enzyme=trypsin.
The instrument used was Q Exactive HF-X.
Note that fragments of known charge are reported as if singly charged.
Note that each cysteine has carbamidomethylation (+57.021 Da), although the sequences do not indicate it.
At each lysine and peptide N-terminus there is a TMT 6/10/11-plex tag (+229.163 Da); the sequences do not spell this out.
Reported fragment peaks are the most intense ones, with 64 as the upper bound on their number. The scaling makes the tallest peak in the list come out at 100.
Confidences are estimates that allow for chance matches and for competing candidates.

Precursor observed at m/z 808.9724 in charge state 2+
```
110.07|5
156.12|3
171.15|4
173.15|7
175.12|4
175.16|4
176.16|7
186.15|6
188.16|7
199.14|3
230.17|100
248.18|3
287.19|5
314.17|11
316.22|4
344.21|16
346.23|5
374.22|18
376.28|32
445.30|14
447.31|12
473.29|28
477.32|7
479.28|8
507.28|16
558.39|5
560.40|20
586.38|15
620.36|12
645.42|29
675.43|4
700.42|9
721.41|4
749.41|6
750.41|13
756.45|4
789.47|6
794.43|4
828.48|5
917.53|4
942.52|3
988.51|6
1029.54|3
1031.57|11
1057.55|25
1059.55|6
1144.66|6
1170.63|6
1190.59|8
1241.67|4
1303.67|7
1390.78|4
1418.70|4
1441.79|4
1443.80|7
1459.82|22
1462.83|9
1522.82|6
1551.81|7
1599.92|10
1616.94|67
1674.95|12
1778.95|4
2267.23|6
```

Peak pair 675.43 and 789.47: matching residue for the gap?
gap=114.04; residue=asparagine (N); residue mass=114.04

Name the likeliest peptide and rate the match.
  GSVINQNDLAK [99%]

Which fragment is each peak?
230.17 (intact tag), 287.19 (b1), 346.23 (a2), 374.22 (b2), 376.28 (y1), 445.30 (a3), 447.31 (y2), 473.29 (b3), 558.39 (a4), 560.40 (y3), 586.38 (b4), 675.43 (y4), 700.42 (b5), 789.47 (y5), 828.48 (b6), 917.53 (y6), 942.52 (b7), 1031.57 (y7), 1057.55 (b8), 1144.66 (y8), 1170.63 (b9), 1241.67 (b10), 1616.94 (precursor)

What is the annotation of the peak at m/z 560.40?
At m/z 560.40 the ion is y3, which denotes the last 3 residues (LAK), charge 1+.

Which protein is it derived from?
Zinc finger transcription factor Trps1 (TRPS1, Q9UHF7), residues 478 to 488.